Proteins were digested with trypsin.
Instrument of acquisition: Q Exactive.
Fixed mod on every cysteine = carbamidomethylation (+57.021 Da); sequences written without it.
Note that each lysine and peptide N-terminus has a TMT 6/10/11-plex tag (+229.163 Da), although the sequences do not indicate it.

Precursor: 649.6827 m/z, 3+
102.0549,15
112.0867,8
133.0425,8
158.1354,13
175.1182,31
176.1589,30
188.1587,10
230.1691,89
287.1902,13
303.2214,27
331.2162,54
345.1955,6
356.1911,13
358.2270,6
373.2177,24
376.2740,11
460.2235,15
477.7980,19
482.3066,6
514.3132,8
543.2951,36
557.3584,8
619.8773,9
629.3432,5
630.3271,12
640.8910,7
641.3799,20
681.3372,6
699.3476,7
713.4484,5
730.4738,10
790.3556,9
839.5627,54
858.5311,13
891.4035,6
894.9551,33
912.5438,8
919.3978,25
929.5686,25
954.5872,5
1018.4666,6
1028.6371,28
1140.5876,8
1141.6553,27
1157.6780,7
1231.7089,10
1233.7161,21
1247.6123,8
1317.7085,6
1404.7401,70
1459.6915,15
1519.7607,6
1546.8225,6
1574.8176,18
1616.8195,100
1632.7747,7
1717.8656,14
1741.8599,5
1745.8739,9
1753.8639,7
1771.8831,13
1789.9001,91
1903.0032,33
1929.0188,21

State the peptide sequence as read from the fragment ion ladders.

A neutral mass of 1946.026 Da follows from the precursor at m/z 649.6827 with charge 3+.

y ions in order from the C-terminus, measured from water plus a proton (19.018):
y1 175.1182: +156.1004 = R
y3 373.2177: +198.0995 = perhaps P + T (order unknown)
y4 730.4738: +357.2561 = K(+229.16)
y5 858.5311: +128.0573 = Q
y6 929.5686: +71.0375 = A
y7 1028.6371: +99.0685 = V
y8 1157.6780: +129.0409 = E
y9 1317.7085: +160.0305 = C(+57.02)
y10 1404.7401: +87.0316 = S
y11 1519.7607: +115.0206 = D
y12 1616.8195: +97.0588 = P
What is left from the last y ion to MH+: 330.21 = T with the terminal +229.16

b ions, from the N-terminus, starting at a proton (1.007):
b1 331.2162: +330.2089 = T with the terminal +229.16
b3 543.2951: +212.0789 = perhaps D + P (order unknown)
b4 630.3271: +87.0320 = S
b5 790.3556: +160.0285 = C(+57.02)
b6 919.3978: +129.0422 = E
b7 1018.4666: +99.0688 = V
b(n) 1574.8176: +556.3510 = residues left unassigned
What is left from the last b ion to MH+ less water: 354.21 = residues left unassigned

Combined: TPDSCEVAQK{198.0995}R. These steps give only the mass of each gap.

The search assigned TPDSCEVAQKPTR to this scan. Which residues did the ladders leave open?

198.0995: PT, 198.100 by calculation
Total: 1946.030 Da calculated, 1946.026 Da from the precursor.

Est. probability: 0.99
Peak identities:
mz,ion
102.0549,imm E
112.0867,imm R-NH3
133.0425,imm C(cam)
175.1182,y1
230.1691,whole tag
303.2214,a1
331.2162,b1
356.1911,y3-NH3
373.2177,y3
543.2951,b3
557.3584,internal AQK
630.3271,b4
713.4484,y4-NH3
730.4738,y4
790.3556,b5
858.5311,y5
891.4035,a6
912.5438,y6-NH3
919.3978,b6
929.5686,y6
1018.4666,b7
1028.6371,y7
1157.6780,y8
1317.7085,y9
1404.7401,y10
1519.7607,y11
1546.8225,a10
1574.8176,b10
1616.8195,y12